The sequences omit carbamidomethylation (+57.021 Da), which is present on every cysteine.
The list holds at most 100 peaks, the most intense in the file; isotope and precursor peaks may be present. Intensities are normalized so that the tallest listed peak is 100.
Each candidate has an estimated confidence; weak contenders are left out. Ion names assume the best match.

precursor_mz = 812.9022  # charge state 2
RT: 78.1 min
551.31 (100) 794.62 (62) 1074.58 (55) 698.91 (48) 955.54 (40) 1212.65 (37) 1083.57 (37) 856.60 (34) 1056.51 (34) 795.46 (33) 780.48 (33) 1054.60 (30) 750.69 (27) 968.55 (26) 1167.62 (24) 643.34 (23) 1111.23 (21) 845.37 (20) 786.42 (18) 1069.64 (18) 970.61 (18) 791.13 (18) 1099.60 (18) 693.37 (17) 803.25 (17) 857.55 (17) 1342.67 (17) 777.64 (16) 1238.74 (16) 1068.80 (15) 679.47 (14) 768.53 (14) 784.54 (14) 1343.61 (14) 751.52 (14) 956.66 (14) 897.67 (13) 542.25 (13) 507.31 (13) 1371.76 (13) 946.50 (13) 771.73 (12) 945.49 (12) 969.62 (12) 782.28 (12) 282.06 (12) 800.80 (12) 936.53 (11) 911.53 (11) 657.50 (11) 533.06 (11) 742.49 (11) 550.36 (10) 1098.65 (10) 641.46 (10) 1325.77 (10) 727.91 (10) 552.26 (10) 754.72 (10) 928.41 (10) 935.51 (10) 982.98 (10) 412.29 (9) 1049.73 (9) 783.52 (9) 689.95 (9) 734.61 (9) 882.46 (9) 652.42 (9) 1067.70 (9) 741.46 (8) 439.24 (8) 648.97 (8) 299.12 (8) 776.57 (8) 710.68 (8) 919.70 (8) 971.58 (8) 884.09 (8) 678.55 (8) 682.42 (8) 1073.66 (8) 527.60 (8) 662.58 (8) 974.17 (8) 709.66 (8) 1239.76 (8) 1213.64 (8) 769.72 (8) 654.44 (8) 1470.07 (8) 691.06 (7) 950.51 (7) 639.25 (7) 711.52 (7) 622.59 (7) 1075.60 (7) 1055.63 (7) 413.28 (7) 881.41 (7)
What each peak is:
413.28  b4
542.25  b5
551.31  y5
552.26  y5 iso1
639.25  b6-H2O
654.44  y12-H2O++
657.50  b6
679.47  y6
727.91  y13++
780.48  y7
784.54  y14++
845.37  b8
911.53  y8
928.41  b9-H2O
946.50  b9
950.51  y9-H2O
968.55  y9
969.62  y9 iso1
1056.51  b10-H2O
1074.58  b10
1075.60  b10 iso1
1083.57  y10
1212.65  y11
1213.64  y11 iso1
1325.77  y12
1371.76  b13
Best match: GIELEDGMTQPAEVK(+8.01) (secure, 99%)
Modified residues: a heavy SILAC label on K15
Error: -0.4 ppm
Cleavages seen: 11 of 14
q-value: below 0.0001
Organism: Staphylococcus aureus

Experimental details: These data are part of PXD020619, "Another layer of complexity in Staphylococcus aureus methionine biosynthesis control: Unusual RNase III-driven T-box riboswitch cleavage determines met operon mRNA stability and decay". Organism of origin: Staphylococcus aureus subsp. aureus str. Newman. Glass-bead lysis, TCEP reduction, iodoacetamide alkylation, tryptic in-solution digest, C18 ZipTip desalting; nanoLC (20 cm C18, 180 min acetonitrile gradient) on Orbitrap Elite/Velos Pro, full scan at 60,000 resolution, top-20 CID MS/MS in ion trap. Protease for the digest: trypsin. The fragmentation method was CID. Expect fragment mass errors of up to 0.5 m/z.